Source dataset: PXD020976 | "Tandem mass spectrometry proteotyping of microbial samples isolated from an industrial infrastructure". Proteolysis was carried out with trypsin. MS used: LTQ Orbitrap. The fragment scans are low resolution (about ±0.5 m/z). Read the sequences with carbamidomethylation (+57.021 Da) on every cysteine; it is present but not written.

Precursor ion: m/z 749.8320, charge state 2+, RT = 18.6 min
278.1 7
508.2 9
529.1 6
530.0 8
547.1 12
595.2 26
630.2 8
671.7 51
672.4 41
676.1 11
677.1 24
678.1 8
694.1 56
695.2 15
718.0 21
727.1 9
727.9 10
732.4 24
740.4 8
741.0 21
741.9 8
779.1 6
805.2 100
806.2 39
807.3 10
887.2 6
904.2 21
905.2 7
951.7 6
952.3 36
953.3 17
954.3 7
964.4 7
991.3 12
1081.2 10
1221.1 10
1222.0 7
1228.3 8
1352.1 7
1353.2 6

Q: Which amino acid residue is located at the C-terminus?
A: Lysine, K.

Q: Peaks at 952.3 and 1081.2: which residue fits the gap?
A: Gap: 128.9 | Match: glutamate (E) | Residue mass: 129.0

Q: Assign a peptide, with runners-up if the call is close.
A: GVNM(ox)EFPLSDDMK - high

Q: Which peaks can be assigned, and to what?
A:
| m/z | ion |
|---|---|
| 278.1 | y2+ |
| 508.2 | y4+ |
| 529.1 | b5-H2O+ |
| 530.0 | b5-NH3+ |
| 547.1 | b5+ |
| 595.2 | y5+ |
| 671.7 | y11++ |
| 676.1 | b6-H2O+ |
| 677.1 | b6-NH3+ |
| 678.1 | b6-NH3+ iso1 |
| 694.1 | b6+ |
| 695.2 | b6+ iso1 |
| 741.0 | p-H2O++ |
| 805.2 | y7+ |
| 806.2 | y7+ iso1 |
| 887.2 | b8-NH3+ |
| 904.2 | b8+ |
| 905.2 | b8+ iso1 |
| 952.3 | y8+ |
| 953.3 | y8+ iso1 |
| 991.3 | b9+ |
| 1081.2 | y9+ |
| 1221.1 | b11+ |
| 1222.0 | b11+ iso1 |
| 1228.3 | y10+ |

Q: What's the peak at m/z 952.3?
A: The annotation at m/z 952.3 is y8+, which stands for the last 8 residues (FPLSDDMK), charge 1+.

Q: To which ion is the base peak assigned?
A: It is y7+ at m/z 805.2: the last 7 residues (PLSDDMK), charge 1+.

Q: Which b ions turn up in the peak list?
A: b5, b6, b8, b9 and b11.